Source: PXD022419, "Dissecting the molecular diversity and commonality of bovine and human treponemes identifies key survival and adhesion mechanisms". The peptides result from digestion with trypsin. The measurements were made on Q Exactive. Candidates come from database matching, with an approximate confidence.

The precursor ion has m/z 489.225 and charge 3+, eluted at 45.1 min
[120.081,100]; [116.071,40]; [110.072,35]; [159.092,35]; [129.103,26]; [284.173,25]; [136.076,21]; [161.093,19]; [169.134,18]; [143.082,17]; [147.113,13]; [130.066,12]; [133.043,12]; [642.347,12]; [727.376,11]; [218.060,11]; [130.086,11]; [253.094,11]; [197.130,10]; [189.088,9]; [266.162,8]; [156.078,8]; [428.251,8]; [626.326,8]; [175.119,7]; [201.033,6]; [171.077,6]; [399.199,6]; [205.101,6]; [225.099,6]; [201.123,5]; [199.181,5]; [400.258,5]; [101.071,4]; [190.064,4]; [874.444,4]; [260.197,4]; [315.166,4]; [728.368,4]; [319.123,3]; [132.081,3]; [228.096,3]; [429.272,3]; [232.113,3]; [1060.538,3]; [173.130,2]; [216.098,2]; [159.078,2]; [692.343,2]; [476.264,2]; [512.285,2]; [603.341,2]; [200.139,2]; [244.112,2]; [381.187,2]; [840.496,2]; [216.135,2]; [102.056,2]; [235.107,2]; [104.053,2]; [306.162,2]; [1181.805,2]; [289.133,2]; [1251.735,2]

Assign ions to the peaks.
  110.072 imm. H
  120.081 imm. F
  129.103 y1-H2O
  130.086 y1-NH3
  133.043 imm. C(cam)
  147.113 y1
  159.078 TG internal
  159.092 imm. W
  161.093 a2
  171.077 b2-H2O
  189.088 b2
  190.064 GC[+57.0215]-CO internal
  216.098 TN internal
  218.060 GC[+57.0215] internal
  225.099 DH-CO internal
  228.096 b3-H2O
  253.094 DH internal
  266.162 y2-H2O
  284.173 y2
  381.187 y3-H2O
  399.199 y3
  512.285 y4
  626.326 y5
  727.376 y6
  874.444 y7

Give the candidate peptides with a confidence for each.
STGC[+57.0215]WFTNLDHK [confident, 99%]
Another precursor seems to contribute: KGEIVDFPVEIDHSKLK, 4+, precursor 489.27. Ions: y2 260.197, b3 315.166, b4 428.251, b6 642.347, y7 840.496